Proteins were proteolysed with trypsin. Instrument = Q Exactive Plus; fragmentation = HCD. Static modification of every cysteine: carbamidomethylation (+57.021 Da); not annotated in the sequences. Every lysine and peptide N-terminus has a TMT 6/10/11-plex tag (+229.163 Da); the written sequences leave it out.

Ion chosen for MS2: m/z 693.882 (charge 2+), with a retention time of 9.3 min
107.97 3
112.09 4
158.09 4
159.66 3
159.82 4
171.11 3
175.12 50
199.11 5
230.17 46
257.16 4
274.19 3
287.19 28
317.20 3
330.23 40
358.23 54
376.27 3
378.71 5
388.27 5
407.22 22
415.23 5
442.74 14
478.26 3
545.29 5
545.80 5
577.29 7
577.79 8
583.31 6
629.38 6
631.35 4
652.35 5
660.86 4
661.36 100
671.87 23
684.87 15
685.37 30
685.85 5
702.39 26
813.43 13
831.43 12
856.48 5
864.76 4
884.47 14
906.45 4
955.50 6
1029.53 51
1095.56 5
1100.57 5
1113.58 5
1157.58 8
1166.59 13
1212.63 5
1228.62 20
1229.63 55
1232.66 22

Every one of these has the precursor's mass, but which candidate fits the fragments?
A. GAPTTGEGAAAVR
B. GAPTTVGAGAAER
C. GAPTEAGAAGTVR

C, which is GAPTEAGAAGTVR.

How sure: 99%
Ion assignments:
358.23: b2
1029.53: y11
175.12: y1
230.17: intact tag
330.23: a2
685.37: b5
287.19: b1
702.39: y8
407.22: y9-H2O++
684.87: precursor-H2O++
884.47: b8
813.43: b7
831.43: y9
955.50: b9
1113.58: b11
1212.63: b12
1100.57: y12
1095.56: b11-H2O
199.11: int. PT
415.23: y4-NH3
257.16: y2-NH3
158.09: y1-NH3
112.09: imm R-NH3
631.35: y7
274.19: y2
171.11: int. PT-CO